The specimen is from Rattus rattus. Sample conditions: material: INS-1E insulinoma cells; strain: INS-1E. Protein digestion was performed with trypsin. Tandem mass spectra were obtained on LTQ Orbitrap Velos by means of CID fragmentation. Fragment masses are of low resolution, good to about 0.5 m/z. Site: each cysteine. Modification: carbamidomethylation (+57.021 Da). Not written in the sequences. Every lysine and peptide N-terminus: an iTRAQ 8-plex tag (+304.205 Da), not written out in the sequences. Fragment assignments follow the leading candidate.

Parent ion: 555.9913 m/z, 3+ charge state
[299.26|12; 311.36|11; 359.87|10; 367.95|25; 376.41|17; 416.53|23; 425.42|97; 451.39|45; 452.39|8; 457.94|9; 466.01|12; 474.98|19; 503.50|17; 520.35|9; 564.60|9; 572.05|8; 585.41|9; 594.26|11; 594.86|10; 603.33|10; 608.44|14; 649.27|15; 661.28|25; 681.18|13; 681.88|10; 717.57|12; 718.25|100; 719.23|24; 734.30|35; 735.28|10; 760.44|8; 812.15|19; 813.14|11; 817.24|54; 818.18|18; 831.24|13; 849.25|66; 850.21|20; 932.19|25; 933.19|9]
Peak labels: y1 = 451.39; y4 = 734.30; y5 = 849.25; y5(2+) = 425.42; y6(2+) = 474.98; y7(2+) = 503.50; b4 = 661.28; b5 = 718.25; b5(2+) = 359.87; b6 = 817.24; b7 = 932.19; b9(2+) = 564.60; b10(2+) or y9-H2O(2+) = 608.44; y1 M+1 = 452.39; b5 M+1 = 719.23; y4 M+1 = 735.28; b6 M+1 = 818.18; y5 M+1 = 850.21; b7 M+1 = 933.19
Proposed peptide: AGDLGVDLT(-18.01)SK - 50%; else AGDLGVDLTS(-18.01)K - 40%
Observed mass: 1664.952 Da